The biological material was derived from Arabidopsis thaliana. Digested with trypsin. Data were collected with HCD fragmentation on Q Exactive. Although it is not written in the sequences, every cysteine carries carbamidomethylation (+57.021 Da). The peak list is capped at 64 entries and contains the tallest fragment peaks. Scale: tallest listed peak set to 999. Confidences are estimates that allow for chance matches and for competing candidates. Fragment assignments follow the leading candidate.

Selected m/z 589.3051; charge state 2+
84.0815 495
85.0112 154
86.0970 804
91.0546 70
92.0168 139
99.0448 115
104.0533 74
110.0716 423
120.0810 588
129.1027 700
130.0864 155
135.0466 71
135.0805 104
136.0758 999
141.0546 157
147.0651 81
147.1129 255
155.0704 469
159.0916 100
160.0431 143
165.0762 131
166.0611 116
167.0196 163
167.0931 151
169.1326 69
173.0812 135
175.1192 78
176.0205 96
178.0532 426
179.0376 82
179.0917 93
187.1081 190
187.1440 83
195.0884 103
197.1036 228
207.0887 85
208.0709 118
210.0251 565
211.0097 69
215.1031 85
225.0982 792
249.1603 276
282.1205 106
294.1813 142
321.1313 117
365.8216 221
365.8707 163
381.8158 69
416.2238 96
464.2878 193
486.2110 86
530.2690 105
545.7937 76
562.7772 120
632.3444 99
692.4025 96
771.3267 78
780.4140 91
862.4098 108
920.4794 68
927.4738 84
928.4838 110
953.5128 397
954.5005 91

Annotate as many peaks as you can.
imm. K-NH3 = 84.0815, imm. L/I = 86.0970, imm. H = 110.0716, imm. F = 120.0810, y1-H2O = 129.1027, y1-NH3 = 130.0864, y1 = 147.1129, a2 = 197.1036, b2-H2O = 207.0887, b2 = 225.0982, b3 = 282.1205, y2 = 294.1813, b4-H2O = 321.1313, y4 = 464.2878, b5 = 486.2110, y10²⁺ = 545.7937, y6 = 692.4025, y9 = 953.5128

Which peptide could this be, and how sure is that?
SHGGFLDGLFK
Confidence in the match: 99%

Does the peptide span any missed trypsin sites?
No site was missed.